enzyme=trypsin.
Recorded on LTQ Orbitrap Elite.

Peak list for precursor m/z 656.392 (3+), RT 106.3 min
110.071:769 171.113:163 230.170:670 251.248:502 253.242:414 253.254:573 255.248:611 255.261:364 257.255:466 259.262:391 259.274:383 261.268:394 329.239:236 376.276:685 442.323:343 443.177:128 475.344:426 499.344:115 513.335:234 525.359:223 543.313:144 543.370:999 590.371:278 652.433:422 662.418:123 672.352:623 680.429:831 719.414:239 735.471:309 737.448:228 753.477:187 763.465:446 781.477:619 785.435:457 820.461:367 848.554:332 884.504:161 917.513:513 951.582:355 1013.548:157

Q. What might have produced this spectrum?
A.
* [TMT6plex]-VITHTLGVPTEDVK[TMT6plex] (confidence 0.99)

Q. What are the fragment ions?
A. imm. H 110.071, int LG 171.113, tag ion 230.170, b1 329.239, y1 376.276, b2 442.323, int PTED 443.177, y2 475.344, b3-18 525.359, b3 543.370, y3 590.371, a4 652.433, b4-18 662.418, b4 680.429, y4 719.414, a5 753.477, b5-18 763.465, b5 781.477, y5 820.461, y6 917.513, b7 951.582
Probably mixed in: [TMT6plex]-QNAELVEQLAQHK[TMT6plex] (3+, m/z 656.04): y2 513.335, b3 543.313, b4 672.352, b5 785.435, b6 884.504, b7 1013.548